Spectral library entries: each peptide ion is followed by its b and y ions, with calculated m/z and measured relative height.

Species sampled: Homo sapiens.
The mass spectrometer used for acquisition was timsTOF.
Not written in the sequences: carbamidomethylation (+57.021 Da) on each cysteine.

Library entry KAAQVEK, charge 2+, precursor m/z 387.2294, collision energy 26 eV
(271.1765 78%) (b3),
(399.2350 65%) (b4),
(498.3035 27%) (b5),
(503.2824 48%) (y4),
(574.3195 30%) (y5),
(627.3461 100%) (b6),
(645.3566 82%) (y6)

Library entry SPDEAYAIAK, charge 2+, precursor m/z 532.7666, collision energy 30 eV
(300.1190 62%) (b3),
(331.2340 15%) (y3),
(402.2711 38%) (y4),
(429.1616 26%) (b4),
(500.1987 18%) (b5),
(565.3344 47%) (y5),
(636.3715 71%) (y6),
(663.2620 20%) (b6),
(734.2991 19%) (b7),
(765.4141 36%) (y7),
(847.3832 14%) (b8),
(880.4411 100%) (y8),
(918.4203 22%) (b9),
(977.4938 9%) (y9)

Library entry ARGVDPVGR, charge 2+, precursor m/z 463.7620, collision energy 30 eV
(232.1404 7%) (y2),
(331.2088 6%) (y3),
(428.2616 100%) (y4),
(499.2623 9%) (b5),
(543.2885 3%) (y5),
(596.3151 4%) (b6),
(642.3569 4%) (y6),
(695.3835 6%) (b7),
(699.3784 2%) (y7),
(752.4050 5%) (b8),
(855.4796 7%) (y8)

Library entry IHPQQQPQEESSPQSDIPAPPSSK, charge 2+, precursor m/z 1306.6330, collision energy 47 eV
(515.2824 44%) (y5),
(604.3202 100%) (b5),
(683.3723 89%) (y7),
(732.3787 52%) (b6),
(1086.5327 76%) (b9)

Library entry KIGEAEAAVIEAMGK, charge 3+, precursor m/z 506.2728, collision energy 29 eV
(204.1343 15%) (y2),
(324.6729 29%) (y6++),
(335.1747 38%) (y3),
(350.1872 31%) (b7++),
(385.7058 21%) (b8++),
(406.2119 41%) (y4),
(428.2504 24%) (b4),
(499.2875 7%) (b5),
(509.7655 22%) (y10++),
(535.2545 36%) (y5),
(609.8054 20%) (y12++),
(628.3301 26%) (b6),
(638.3161 27%) (y13++),
(648.3385 24%) (y6),
(699.3672 25%) (b7),
(747.4069 49%) (y7),
(770.4043 100%) (b8),
(818.4440 16%) (y8),
(869.4727 37%) (b9),
(889.4811 11%) (y9),
(982.5568 12%) (b10),
(1089.5609 9%) (y11),
(1111.5994 11%) (b11)

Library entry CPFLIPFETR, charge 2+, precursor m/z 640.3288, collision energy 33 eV
(276.1666 27%) (y2),
(405.1591 70%) (b3),
(518.2432 100%) (b4),
(552.2776 52%) (y4),
(631.3272 60%) (b5),
(649.3304 94%) (y5),
(762.4145 68%) (y6),
(875.4985 31%) (y7),
(1004.4910 40%) (b8),
(1022.5670 20%) (y8),
(1119.6198 26%) (y9)

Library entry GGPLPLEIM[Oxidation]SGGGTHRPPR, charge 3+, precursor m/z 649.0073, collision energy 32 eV
(212.1030 68%) (b3),
(325.1870 30%) (b4),
(369.2245 71%) (y3),
(467.7519 40%) (y9++),
(511.2679 50%) (y10++),
(584.7856 79%) (y11++),
(641.3277 47%) (y12++),
(664.3665 39%) (b7),
(705.8489 38%) (y13++),
(710.8481 46%) (b15++),
(777.4505 44%) (b8),
(788.8987 52%) (b16++),
(810.9174 100%) (y15++),
(867.4594 56%) (y16++),
(915.9858 39%) (y17++),
(1011.5179 46%) (b10)

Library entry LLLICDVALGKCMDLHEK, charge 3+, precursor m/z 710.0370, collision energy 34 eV
(227.1754 27%) (b2),
(526.2984 26%) (y4),
(801.9062 17%) (b14++),
(827.4695 11%) (b7),
(898.5067 20%) (b8),
(951.4677 100%) (y16++),
(1008.0098 9%) (y17++),
(1117.5128 16%) (y9),
(1602.8052 11%) (b14)

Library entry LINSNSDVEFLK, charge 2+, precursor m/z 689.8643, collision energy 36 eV
(227.1754 53%) (b2),
(341.2183 90%) (b3),
(407.2653 70%) (y3),
(536.3079 51%) (y4),
(629.3253 37%) (b6),
(635.3763 100%) (y5),
(750.4033 49%) (y6),
(837.4352 76%) (y7),
(951.4782 92%) (y8),
(1038.5103 53%) (y9),
(1119.5317 94%) (b10),
(1152.5531 76%) (y10),
(1232.6157 65%) (b11),
(1265.6372 63%) (y11)

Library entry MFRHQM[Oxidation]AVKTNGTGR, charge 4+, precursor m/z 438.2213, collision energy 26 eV
(252.6299 67%) (y5++),
(504.2525 65%) (y5),
(658.3304 58%) (y12++),
(709.3450 100%) (b12++),
(832.4636 62%) (y8)